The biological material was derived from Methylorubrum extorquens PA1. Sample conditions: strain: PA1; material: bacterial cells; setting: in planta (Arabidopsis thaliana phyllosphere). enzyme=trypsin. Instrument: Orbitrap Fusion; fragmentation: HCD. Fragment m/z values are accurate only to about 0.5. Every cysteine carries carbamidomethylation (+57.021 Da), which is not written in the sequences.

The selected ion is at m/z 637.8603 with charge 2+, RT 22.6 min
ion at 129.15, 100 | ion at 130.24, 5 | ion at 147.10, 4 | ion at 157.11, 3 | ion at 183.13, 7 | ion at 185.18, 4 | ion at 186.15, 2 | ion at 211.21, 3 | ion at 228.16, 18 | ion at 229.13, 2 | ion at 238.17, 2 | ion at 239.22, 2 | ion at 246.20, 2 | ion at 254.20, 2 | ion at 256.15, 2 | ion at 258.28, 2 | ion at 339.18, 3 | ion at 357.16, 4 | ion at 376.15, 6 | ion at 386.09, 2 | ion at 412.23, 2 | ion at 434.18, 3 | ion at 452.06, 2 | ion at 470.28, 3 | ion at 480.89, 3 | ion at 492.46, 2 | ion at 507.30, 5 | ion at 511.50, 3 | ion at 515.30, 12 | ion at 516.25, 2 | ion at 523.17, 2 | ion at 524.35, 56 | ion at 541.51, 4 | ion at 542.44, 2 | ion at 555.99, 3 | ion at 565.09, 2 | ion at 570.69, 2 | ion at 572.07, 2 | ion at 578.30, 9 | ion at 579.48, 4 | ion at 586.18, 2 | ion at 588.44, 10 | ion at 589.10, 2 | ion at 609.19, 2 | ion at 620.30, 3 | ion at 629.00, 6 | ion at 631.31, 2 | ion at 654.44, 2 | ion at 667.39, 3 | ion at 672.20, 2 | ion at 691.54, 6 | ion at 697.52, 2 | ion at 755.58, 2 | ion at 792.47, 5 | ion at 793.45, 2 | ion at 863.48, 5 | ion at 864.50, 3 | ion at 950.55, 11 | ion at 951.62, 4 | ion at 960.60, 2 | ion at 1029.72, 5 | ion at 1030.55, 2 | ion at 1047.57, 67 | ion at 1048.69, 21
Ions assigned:
* 129.15 = y1-H2O
* 1047.57 = y10
* 524.35 = y10++
* 1048.69 = y10 M+1
* 228.16 = b2
* 515.30 = y10-H2O++
* 950.55 = y9
* 588.44 = y11++
* 578.30 = y5
* 629.00 = prec-H2O++
* 691.54 = y6
* 376.15 = y3
* 863.48 = y8
* 792.47 = y7
* 507.30 = y4
* 579.48 = y5 M+1
* 147.10 = y1
* 951.62 = y9 M+1
* 864.50 = y8 M+1
* 211.21 = b2-NH3
* 793.45 = y7 M+1
* 412.23 = b4
* 697.52 = b7
Rank 1: VKPSATIAMTQK - 99%
Calculated monoisotopic mass: 1273.7064 Da | Explained intensity: 77% | Backbone bonds with an ion: 10 of 11 | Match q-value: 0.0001